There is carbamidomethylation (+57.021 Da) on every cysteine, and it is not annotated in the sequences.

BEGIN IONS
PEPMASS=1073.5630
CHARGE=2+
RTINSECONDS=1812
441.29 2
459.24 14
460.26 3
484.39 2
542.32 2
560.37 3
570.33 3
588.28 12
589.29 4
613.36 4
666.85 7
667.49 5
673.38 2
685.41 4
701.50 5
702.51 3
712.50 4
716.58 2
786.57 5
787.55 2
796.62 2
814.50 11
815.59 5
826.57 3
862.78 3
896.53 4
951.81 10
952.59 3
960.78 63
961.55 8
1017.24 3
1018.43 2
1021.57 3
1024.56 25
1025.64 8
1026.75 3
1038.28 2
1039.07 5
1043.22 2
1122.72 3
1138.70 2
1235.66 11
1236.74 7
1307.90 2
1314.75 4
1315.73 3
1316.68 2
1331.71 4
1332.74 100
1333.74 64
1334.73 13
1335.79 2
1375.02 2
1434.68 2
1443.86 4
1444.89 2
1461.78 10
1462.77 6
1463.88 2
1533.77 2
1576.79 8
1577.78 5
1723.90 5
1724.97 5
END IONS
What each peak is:
y4	484.39
y5	613.36
y6	712.50
y7	826.57
y9	1024.56
y10	1138.70
y11	1235.66
y12	1332.74
y12^2	666.85
y13	1461.78
y14	1576.79
y15	1723.90
y17^2	960.78
y18^2	1017.24
b5	570.33
b6	685.41
b7	814.50
b10	1122.72
b13	1434.68
b14	1533.77
y12-H2O	1314.75
y13-H2O	1443.86
y17-H2O^2	951.81
b6-H2O	667.49
b7-H2O	796.62
a7	786.57
b7+i	815.59
y9+i	1025.64
y11+i	1236.74
y12+i	1333.74
y13-H2O+i	1444.89
y13+i	1462.77
y14+i	1577.78
y15+i	1724.97
Best hit: ILPVFDEPPNPTNVEESLK(+8.01)
Confidence in the match: 0.99
Close rivals: none found
Modifications: a heavy SILAC label on K19; Elemental formula: C91[13C]6H152N20[15N]2O32; Intensity explained: 77%; Bond coverage: 13 of 18; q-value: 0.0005; Organism: Mus musculus; Neutral mass: 2145.111 Da; Residues the ladder does not order: P3-V4, P11-T12, E16-K19

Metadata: The sample was taken from Mus musculus. The sample: material: embryonic stem cells; silac mix: empty vector IP (light) vs Tet1 FLAG IP (heavy). Cleaved with trypsin. The spectra come from LTQ Orbitrap Velos, and fragmentation was by CID. Fragment tolerance: 0.5 m/z.